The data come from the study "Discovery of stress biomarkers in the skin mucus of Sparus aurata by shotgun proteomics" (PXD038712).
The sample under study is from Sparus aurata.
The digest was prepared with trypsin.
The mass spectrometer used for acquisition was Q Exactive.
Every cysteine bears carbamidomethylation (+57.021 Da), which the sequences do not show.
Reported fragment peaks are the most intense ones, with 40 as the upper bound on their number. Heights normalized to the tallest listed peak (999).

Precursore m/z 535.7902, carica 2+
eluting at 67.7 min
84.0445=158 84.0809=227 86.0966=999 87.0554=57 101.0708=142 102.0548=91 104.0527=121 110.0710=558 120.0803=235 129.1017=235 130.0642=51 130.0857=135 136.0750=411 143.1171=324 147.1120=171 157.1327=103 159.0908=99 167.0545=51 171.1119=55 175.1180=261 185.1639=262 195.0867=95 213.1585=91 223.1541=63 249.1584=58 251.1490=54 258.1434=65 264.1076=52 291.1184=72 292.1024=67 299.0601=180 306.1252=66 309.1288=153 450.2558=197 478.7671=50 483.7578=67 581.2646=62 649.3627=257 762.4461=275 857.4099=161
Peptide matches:
- NGHLDLFVR | 0.99
Modified residues: none; Formula: C48H75N15O13; Monoisotopic mass: 1069.5669 Da; Error: -1.0 ppm; Bond coverage: 5 of 8; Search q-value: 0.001; Order not fixed by the main ion series: D5-V8
Peak assignments:
  86.0966 imm(L/I)
  87.0554 a1
  110.0710 imm(H)
  120.0803 imm(F)
  175.1180 y1
  195.0867 int. GH
  223.1541 int. HL-CO
  251.1490 int. HL
  291.1184 b3-H2O
  292.1024 b3-NH3
  309.1288 b3
  450.2558 y7++
  478.7671 y8++
  649.3627 y5
  762.4461 y6